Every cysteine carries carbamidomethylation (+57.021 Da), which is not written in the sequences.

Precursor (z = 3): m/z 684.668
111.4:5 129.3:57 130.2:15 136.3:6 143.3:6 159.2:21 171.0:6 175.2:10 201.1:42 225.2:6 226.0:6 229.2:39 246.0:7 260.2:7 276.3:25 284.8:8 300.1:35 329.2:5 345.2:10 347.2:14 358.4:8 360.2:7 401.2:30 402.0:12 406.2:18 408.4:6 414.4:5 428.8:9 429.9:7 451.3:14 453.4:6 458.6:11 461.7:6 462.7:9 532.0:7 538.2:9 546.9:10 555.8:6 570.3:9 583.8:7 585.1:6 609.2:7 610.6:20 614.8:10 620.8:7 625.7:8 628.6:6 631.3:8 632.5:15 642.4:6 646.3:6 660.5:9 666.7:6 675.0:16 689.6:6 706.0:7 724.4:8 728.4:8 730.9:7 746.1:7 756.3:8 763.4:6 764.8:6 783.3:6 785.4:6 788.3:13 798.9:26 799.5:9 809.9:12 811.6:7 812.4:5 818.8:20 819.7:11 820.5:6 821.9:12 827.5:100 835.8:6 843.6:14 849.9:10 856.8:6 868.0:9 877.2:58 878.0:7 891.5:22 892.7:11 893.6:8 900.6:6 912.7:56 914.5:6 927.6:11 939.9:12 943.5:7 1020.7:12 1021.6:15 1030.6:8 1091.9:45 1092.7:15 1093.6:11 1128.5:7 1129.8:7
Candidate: DLAVGADRGGSEIWSHPER (99%)
PTMs: none
Chemical formula: C87H134N28O30
Calculated monoisotopic mass: 2050.9821 Da
Share of listed intensity explained: 35%
Cleavages seen: 10 of 18
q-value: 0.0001
Measured neutral mass: 2050.982 Da
Order taken from the database: D1-L2, A6-D7, R8-E12, W14-S15, P17-E18
Peak labels: 827.5 = y15^2 | 877.2 = y16^2 | 912.7 = y17^2 | 201.1 = a2 or y3^2 | 229.2 = b2 | 300.1 = b3 | 401.2 = y3 | 798.9 = y14^2 | 159.2 = W immonium | 939.9 = b18^2 | 175.2 = y1 | 538.2 = y4 | 1128.5 = b12 | 811.6 = y6 | 642.4 = b7

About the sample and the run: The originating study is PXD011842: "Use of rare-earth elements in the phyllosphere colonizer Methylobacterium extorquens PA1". The sample was obtained from Methylorubrum extorquens PA1. Sample conditions: strain: PA1; material: bacterial cells. Proteins were proteolysed with trypsin. The instrument in this experiment was Orbitrap Fusion; ions were fragmented by HCD. Low-resolution MS/MS; allow 0.5 m/z on fragment masses.